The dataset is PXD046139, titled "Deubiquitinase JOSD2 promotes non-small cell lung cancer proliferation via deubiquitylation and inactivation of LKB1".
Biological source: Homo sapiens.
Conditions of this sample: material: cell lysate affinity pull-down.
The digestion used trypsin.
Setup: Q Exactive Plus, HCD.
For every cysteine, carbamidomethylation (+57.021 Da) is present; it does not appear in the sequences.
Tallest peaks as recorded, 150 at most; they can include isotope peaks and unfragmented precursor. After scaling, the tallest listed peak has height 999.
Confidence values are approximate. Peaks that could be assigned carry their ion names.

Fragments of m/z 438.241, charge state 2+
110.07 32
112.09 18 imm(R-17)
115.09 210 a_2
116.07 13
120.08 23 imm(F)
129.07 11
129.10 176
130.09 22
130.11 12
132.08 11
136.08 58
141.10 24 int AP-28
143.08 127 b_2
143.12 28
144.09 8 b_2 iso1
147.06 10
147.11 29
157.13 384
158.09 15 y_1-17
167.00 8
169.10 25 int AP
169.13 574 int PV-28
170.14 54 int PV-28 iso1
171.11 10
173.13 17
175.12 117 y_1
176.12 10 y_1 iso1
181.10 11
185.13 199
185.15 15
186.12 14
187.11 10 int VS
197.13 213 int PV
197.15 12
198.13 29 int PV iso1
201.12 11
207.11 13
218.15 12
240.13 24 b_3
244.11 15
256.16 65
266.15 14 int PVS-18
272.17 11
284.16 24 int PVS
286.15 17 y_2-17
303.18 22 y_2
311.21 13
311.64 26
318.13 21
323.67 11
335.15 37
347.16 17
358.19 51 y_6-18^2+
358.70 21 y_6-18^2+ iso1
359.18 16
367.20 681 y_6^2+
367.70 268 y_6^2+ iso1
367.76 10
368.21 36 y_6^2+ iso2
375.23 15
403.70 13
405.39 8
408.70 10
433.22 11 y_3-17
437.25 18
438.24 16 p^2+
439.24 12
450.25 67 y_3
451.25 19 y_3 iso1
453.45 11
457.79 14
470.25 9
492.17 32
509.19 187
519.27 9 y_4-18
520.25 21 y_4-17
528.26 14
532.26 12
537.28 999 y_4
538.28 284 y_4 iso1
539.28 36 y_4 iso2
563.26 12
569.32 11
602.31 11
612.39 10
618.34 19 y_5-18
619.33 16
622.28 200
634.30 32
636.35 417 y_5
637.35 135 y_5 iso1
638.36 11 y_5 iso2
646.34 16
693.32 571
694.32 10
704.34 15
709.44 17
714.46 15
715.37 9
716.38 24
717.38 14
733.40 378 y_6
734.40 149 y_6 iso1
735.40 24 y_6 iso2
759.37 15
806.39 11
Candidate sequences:
- AAPVSFQR | 99%
Chemical formula: C39H62N12O11; Calculated monoisotopic mass: 874.4661 Da; Explained intensity: 66%; Cleavages seen: 6 of 7; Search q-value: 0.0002; Protein: PHD and RING finger domain-containing protein 1 (PHRF1, Q9P1Y6); Location: 536-543; Organism: Homo sapiens; Measured neutral mass: 874.467 Da; Residues the ladder does not order: none